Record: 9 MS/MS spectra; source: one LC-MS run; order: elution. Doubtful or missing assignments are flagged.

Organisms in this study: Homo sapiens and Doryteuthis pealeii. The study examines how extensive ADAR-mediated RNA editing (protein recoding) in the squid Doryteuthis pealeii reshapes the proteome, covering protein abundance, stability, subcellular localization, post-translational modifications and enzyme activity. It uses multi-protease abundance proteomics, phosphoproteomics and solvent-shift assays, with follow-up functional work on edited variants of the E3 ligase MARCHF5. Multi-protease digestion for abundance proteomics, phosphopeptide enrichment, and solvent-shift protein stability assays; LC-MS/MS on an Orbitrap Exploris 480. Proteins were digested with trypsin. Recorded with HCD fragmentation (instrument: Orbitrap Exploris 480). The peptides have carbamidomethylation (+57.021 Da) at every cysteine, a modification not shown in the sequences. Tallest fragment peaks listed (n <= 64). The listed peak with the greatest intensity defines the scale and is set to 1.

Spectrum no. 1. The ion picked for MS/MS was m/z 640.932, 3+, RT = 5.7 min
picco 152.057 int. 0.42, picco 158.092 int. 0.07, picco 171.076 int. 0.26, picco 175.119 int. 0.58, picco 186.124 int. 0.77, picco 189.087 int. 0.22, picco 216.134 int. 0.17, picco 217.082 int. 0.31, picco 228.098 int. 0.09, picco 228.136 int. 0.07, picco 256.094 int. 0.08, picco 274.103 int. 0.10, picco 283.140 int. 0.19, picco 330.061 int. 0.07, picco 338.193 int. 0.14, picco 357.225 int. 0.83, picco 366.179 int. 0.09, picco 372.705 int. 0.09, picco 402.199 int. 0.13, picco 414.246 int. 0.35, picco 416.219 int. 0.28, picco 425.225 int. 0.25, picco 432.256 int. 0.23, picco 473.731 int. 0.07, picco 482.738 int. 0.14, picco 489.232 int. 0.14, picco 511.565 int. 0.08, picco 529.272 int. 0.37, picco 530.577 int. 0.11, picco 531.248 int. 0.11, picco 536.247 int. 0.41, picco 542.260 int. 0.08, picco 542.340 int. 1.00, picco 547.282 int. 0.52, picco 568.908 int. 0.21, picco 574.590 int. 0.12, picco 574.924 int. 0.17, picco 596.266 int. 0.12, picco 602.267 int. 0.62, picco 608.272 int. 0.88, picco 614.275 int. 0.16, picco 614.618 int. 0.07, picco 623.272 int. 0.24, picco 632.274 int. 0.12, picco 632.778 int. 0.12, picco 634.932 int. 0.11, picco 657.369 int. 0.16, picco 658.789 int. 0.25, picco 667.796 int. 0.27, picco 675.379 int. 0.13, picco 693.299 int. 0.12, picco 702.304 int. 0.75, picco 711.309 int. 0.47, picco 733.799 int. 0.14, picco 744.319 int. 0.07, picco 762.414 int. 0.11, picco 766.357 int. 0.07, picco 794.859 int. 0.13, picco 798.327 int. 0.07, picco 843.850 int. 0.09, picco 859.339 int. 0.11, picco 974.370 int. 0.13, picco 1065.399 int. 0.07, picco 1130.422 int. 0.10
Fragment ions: y_1 +R = 175.119, y_4 +GTV = 432.256, y_5 +D = 547.282, y_6 +K = 675.379, y_6^2 = 338.193, y_7 +S = 762.414, y_8^2 +S = 425.225, y_9^2 +D = 482.738, y_1-17 = 158.092, y_3-18 = 357.225, y_4-18 = 414.246, y_5-18 = 529.272, y_6-18 = 657.369, y_7-18^2 = 372.705, y_8-18^2 = 416.219, y_9-18^2 = 473.731, y_10-18^2 = 531.248, y_12-18^2 = 632.274, y_13-18^2 = 667.796, y_14-18^2 = 711.309, b_3-98 = 256.094, b_6-98 = 542.260, b_8-98 = 744.319, b_9-98 = 859.339, b_10-98 = 974.370, parent-98^3 = 608.272, parent-18^3 = 634.932, internal-GK = 186.124, internal-KS = 216.134, internal-ASD = 274.103, internal-KDGT = 402.199, y_12-18^2 M+1 = 632.778
Possible peptides:
1. T(+79.97)N(+0.98)GKSASDDDSSKDGTVR - highly likely
PTMs: phosphorylation on T1 and deamidation on N2
Protein match: Neurofilament protein (NF220, Q25388)
Location: 471-488
Measured neutral mass: 1919.774 Da

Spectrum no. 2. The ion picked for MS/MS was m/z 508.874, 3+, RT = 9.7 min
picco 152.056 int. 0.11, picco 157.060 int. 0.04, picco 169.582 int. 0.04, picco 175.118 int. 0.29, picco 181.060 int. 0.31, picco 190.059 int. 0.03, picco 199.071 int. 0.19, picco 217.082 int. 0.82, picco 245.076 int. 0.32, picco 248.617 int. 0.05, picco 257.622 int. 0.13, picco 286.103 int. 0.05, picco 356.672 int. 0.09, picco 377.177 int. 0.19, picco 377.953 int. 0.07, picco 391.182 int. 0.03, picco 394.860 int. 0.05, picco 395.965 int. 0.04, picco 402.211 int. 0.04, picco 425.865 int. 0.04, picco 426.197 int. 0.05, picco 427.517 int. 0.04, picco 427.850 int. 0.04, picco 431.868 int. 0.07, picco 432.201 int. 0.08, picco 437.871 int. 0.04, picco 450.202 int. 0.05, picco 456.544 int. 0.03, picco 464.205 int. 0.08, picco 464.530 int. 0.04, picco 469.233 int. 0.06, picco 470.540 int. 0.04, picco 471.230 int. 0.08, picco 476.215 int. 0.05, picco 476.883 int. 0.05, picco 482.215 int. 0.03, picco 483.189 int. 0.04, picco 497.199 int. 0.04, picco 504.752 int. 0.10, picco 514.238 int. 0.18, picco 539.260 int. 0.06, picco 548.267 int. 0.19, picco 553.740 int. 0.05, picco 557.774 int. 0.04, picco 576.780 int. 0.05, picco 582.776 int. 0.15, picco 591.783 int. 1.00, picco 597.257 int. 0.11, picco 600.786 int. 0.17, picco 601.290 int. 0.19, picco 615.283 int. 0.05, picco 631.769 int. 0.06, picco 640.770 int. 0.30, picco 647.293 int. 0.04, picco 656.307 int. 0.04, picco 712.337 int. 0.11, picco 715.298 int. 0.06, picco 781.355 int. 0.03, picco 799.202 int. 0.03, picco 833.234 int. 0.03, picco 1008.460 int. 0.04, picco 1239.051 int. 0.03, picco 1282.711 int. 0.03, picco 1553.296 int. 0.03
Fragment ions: y_1 +R = 175.118, y_3 +SD = 377.177, y_4 +H = 514.238, y_4^2 = 257.622, y_5 +T = 615.283, y_6 +P = 712.337, y_6^2 = 356.672, y_9^2 +ARS(+79.97) = 553.740, y_10^2 +S = 597.257, y_11^2 +S = 640.770, y_11^3 = 427.517, b_2 +DE = 245.076, y_4-18^2 = 248.617, y_7-98 = 781.355, y_7-98^2 = 391.182, y_8-98^2 = 469.233, y_9-98^2 = 504.752, y_10-98^2 = 548.267, y_11-98^2 = 591.783, y_11-18^2 = 631.769, y_12-98^2 = 656.307, b_7-98 = 715.298, a_2 = 217.082, parent-98^3 = 476.215, internal-SSAR = 402.211, y_11^3 M+1 = 427.850
Possible peptides:
1. DESSARS(+79.97)PTHSDR - almost certain
PTMs: phosphorylation on S7
Protein match: Neurofilament protein (NF220, Q25388)
Location: 867-879
Measured neutral mass: 1523.600 Da

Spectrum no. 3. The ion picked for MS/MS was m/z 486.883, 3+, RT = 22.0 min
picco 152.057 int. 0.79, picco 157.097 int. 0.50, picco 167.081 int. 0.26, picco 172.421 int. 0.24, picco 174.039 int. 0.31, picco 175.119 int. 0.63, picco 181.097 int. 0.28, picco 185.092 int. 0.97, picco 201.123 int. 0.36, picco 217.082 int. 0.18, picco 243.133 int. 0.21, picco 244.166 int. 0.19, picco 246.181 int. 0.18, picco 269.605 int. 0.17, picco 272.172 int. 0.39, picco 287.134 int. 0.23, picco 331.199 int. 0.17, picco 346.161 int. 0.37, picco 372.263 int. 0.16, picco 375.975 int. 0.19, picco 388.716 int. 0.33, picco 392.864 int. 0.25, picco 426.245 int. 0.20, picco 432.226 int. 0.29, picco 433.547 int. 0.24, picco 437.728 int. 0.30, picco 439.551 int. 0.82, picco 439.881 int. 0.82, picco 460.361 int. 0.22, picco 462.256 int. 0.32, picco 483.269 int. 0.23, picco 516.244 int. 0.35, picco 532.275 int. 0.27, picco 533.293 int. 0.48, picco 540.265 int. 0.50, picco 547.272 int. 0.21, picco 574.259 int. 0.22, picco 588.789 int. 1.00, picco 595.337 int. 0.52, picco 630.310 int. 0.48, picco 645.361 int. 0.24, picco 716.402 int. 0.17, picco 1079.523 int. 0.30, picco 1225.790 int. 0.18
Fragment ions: y_2 +VK = 246.181, y_4 +ES = 462.256, y_5 +A = 533.293, y_6^2 +K = 331.199, y_7^2 +D = 388.716, y_8^2 +S = 432.226, y_10 +SE = 1079.523, y_10^2 = 540.265, y_11^2 +P = 588.789, y_11^3 = 392.864, y_12-98^2 = 630.310, b_2-98 = 185.092
Possible peptides:
1. TT(+79.97)PSESDKAESVK - highly likely
2. T(+79.97)TPSESDKAESVK - less likely
Positional isomers that this scan does not fully resolve.
PTMs: phosphorylation on T2
Protein match: Neurofilament protein (NF220, Q25388)
Location: 617-629
Measured neutral mass: 1457.627 Da

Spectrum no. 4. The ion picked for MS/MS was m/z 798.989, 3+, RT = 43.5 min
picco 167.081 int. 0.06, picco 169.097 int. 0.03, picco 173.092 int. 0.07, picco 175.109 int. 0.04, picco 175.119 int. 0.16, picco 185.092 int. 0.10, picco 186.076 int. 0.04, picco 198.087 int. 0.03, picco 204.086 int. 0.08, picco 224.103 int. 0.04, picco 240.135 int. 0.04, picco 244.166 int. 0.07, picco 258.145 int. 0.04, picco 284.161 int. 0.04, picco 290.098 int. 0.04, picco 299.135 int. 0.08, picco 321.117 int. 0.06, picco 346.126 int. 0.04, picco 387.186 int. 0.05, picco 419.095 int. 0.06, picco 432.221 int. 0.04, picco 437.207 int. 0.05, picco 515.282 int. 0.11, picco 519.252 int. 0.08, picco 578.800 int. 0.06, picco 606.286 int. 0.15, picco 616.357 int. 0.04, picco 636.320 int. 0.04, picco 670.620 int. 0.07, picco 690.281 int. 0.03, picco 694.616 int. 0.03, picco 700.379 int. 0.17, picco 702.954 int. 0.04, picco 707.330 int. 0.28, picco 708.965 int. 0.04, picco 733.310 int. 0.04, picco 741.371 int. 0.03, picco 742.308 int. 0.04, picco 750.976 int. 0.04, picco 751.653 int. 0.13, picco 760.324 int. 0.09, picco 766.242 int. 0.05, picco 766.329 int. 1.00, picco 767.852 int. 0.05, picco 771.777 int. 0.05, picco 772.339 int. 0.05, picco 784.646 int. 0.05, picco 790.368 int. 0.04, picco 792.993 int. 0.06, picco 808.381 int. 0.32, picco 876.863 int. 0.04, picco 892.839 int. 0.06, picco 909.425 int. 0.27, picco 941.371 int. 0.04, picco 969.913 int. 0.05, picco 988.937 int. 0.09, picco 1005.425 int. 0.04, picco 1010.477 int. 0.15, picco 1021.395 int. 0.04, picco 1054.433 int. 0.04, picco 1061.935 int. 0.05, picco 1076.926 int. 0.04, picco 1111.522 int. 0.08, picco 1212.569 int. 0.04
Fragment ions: y_1 +R = 175.119, y_3 +QE = 432.221, y_4 +S = 519.252, y_5 +S = 606.286, y_6 +T = 707.330, y_7 +T = 808.381, y_8 +T = 909.425, y_9 +T = 1010.477, y_10 +T = 1111.522, y_11 +T = 1212.569, y_7-18 = 790.368
Possible peptides:
1. S(+79.97)EGGY(+79.97)EATGGITTTTTTSSQER at M+1 - about even
2. SEGGY(+79.97)EAT(+79.97)GGITTTTTTSSQER at M+1 - less likely
3. S(+79.97)EGGYEAT(+79.97)GGITTTTTTSSQER at M+1 - less likely
Positional isomers that this scan does not fully resolve.
Measured neutral mass: 2393.945 Da (M+1 peak)

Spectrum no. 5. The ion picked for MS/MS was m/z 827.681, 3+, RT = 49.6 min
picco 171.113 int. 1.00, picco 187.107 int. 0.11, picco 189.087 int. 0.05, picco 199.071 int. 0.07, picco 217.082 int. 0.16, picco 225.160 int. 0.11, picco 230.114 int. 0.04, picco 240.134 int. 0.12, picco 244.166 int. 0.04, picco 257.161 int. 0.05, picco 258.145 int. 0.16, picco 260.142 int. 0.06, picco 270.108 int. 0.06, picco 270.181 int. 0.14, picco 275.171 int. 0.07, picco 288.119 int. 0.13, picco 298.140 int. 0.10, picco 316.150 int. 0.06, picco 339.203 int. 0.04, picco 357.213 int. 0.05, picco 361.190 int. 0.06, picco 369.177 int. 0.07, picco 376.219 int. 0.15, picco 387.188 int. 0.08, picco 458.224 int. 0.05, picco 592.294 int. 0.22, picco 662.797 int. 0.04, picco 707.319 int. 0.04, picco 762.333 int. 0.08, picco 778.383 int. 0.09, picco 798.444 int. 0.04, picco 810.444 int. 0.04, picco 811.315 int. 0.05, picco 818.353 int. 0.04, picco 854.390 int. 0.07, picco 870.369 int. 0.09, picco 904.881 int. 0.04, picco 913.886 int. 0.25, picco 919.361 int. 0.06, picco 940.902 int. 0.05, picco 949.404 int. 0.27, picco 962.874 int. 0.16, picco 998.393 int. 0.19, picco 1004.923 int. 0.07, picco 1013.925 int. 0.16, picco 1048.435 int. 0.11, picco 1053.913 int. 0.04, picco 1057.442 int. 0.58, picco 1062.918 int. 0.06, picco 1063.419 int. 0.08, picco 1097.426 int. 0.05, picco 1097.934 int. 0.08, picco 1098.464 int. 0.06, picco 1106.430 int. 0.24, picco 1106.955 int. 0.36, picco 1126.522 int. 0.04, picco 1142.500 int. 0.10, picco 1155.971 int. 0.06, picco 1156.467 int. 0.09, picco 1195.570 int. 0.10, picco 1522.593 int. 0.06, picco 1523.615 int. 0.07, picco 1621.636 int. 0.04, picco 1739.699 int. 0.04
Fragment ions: none made
Possible peptides: unknown
Measured neutral mass: 2480.021 Da

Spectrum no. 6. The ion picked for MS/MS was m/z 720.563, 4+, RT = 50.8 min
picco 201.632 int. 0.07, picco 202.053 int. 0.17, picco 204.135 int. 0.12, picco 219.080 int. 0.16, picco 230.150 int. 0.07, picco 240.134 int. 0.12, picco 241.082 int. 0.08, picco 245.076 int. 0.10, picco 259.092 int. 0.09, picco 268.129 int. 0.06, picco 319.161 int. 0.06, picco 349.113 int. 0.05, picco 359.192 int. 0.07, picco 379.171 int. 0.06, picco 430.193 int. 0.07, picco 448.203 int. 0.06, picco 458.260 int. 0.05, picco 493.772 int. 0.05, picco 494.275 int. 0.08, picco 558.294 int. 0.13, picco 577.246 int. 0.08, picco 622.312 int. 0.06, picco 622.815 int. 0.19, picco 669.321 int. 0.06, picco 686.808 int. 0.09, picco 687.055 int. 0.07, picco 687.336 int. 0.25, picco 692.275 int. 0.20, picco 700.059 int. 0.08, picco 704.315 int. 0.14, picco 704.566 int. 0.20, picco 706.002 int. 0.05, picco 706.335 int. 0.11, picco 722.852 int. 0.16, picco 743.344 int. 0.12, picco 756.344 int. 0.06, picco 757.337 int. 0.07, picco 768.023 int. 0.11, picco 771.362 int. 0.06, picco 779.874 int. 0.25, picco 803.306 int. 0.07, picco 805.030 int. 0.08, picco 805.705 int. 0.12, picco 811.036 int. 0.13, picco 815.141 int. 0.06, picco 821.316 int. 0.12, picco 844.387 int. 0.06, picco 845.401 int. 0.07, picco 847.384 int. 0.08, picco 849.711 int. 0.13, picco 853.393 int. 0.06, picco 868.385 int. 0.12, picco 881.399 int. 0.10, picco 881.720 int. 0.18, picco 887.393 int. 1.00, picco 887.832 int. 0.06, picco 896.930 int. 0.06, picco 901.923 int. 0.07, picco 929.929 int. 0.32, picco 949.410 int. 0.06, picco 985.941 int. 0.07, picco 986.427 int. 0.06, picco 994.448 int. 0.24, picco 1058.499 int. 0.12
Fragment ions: y_3^2 +ARR = 201.632, y_9^2 = 493.772, y_10^2 +E = 558.294, y_11^2 +E = 622.815, y_12^2 +E = 687.336, y_13^2 +A = 722.852, y_14^2 +N = 779.874, y_17^2 +GNE = 929.929, y_18^2 +E = 994.448, y_19^2 +K = 1058.499, y_19^3 = 706.002, y_21^3 +GE = 768.023, y_22^3 +E = 811.036, y_24^3 +GD = 868.385, y_25^3 +G = 887.393, b_2 +AM(+15.99) = 219.080, y_14-17^2 = 771.362, y_18-17^2 = 985.941, parent-64^4 = 704.315, internal-EE-18 = 241.082, internal-DE = 245.076, internal-EE = 259.092, y_9^2 M+1 = 494.275, parent-64^4 M+1 = 704.566, y_19^3 M+1 = 706.335
Possible peptides:
1. AM(+15.99)GGDEGEKEGNENAEEEAAAIEEARR at M+1 - more likely than not
Measured neutral mass: 2878.223 Da (M+1 peak)

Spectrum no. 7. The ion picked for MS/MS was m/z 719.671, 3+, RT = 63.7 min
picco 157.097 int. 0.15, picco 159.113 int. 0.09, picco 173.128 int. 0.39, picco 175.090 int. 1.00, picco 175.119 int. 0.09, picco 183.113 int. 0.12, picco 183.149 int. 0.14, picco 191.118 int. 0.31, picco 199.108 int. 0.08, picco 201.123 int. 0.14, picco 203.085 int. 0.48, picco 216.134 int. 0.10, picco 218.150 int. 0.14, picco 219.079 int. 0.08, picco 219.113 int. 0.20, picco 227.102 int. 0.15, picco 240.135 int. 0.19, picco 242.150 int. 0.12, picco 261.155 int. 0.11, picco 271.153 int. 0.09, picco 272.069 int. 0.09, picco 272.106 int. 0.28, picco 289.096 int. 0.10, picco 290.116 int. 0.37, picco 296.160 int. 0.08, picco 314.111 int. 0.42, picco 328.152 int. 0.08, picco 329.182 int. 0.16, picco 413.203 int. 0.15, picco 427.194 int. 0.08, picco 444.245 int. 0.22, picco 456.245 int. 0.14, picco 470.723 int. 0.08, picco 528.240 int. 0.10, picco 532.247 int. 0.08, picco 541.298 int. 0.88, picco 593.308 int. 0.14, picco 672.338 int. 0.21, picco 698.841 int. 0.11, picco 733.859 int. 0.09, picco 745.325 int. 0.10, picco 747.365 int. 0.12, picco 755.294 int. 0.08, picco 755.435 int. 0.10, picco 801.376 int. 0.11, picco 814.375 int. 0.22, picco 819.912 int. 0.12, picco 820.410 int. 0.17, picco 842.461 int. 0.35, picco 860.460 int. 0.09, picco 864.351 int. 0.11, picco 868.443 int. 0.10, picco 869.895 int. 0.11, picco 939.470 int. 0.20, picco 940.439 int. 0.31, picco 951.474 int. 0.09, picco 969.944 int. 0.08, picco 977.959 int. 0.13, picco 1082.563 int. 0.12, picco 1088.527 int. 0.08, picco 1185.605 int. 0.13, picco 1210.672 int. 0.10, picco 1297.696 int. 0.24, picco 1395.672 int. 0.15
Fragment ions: y_2 +KS(+79.97) = 314.111, y_3 +I = 427.194, y_4 +T = 528.240, y_8 = 940.439, y_8^2 = 470.723, y_12 = 1395.672, y_13^2 +A = 733.859, y_17^2 = 977.959, b_2 +AM = 203.085, b_3 +S = 290.116, y_2-98 = 216.134, y_8-98 = 842.461, y_12-98 = 1297.696, b_3-18 = 272.106, a_2 = 175.090, internal-PTE = 328.152, internal-SLQ = 329.182, internal-PLSD = 413.203, internal-PTEK = 456.245
Possible peptides:
1. AMSLQCAPTEKPLSDTIKS(+79.97) - highly likely
PTMs: phosphorylation on S19
Protein match: Neurofilament protein (NF220, Q25388)
Location: 671-689
Measured neutral mass: 2155.991 Da

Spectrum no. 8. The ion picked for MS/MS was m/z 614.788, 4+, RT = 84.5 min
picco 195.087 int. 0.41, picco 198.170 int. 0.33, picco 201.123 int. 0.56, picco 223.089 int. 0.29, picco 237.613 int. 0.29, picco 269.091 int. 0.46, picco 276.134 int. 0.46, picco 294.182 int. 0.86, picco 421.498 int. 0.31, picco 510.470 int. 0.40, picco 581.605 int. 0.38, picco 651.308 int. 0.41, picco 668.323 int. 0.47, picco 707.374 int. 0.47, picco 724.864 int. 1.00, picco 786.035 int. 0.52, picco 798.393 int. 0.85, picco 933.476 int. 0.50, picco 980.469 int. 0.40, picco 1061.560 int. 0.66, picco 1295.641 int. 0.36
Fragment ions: none made
Possible peptides: no confident match
Measured neutral mass: 2455.123 Da

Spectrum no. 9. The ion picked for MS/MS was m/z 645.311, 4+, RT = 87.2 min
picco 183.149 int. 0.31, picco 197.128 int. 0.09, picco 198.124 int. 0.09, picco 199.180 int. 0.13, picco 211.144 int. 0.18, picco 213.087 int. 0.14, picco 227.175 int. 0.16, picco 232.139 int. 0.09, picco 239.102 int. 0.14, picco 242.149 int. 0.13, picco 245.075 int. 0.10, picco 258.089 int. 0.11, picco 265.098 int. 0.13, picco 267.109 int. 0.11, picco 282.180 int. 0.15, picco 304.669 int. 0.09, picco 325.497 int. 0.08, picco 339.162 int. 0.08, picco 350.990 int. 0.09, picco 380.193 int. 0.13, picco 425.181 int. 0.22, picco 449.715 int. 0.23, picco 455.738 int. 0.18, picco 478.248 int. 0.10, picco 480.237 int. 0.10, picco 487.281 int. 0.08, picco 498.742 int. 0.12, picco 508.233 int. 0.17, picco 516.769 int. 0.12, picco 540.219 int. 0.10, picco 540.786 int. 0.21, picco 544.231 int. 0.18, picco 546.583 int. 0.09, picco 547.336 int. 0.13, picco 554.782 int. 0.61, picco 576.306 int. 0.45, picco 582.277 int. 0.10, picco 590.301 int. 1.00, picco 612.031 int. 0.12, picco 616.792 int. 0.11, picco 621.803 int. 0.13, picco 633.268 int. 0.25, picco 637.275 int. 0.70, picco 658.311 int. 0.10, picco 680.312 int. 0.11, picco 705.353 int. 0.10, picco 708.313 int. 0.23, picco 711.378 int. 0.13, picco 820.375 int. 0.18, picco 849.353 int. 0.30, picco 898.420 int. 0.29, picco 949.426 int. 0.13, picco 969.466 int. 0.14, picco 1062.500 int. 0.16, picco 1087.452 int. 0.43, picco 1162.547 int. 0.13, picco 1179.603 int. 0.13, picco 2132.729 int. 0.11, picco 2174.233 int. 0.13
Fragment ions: y_2 +YG = 239.102, y_9 = 1087.452, y_9^2 = 544.231, b_7 = 898.420, b_7^2 = 449.715, b_9^2 +PL = 554.782, b_10 +A = 1179.603, b_10^2 = 590.301, internal-PLA = 282.180, internal-LHE = 380.193, internal-PCLH = 508.233, internal-CLHE = 540.219, internal-PCLFD = 633.268, internal-PCLHE = 637.275
Possible peptides:
1. HKPCLFDPLALQAPCLHEPDYG - about even
Measured neutral mass: 2577.215 Da